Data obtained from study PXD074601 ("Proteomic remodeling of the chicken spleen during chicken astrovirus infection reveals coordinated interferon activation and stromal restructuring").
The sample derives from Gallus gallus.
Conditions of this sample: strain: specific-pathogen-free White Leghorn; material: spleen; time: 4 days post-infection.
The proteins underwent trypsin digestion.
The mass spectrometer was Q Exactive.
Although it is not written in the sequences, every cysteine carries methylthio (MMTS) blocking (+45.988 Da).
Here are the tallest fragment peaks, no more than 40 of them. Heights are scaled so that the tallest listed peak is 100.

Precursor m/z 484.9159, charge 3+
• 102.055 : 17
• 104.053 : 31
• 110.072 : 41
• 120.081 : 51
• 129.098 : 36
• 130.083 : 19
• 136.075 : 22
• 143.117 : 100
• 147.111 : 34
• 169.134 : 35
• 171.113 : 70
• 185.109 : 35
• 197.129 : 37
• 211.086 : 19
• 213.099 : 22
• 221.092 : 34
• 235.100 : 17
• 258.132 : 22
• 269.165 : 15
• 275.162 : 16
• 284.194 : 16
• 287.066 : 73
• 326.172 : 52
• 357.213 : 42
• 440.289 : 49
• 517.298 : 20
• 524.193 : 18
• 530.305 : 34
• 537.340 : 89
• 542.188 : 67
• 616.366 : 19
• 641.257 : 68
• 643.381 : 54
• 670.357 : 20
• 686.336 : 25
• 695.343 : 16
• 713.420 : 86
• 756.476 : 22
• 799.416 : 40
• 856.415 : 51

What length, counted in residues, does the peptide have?
The peptide has 13 residues.

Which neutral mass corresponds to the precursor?
Take the m/z, subtract 1.00728, multiply what remains by 3, and you get 1451.726 Da.

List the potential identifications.
* HCPSAVVPVELQK (very high, 99%)

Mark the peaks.
m/z 147.111: y1
m/z 517.298: y4
m/z 616.366: y5
m/z 713.420: y6
m/z 357.213: y6 2+
m/z 287.066: b2
m/z 542.188: b5
m/z 641.257: b6
m/z 326.172: int. PVE
m/z 102.055: imm. E
m/z 110.072: imm. H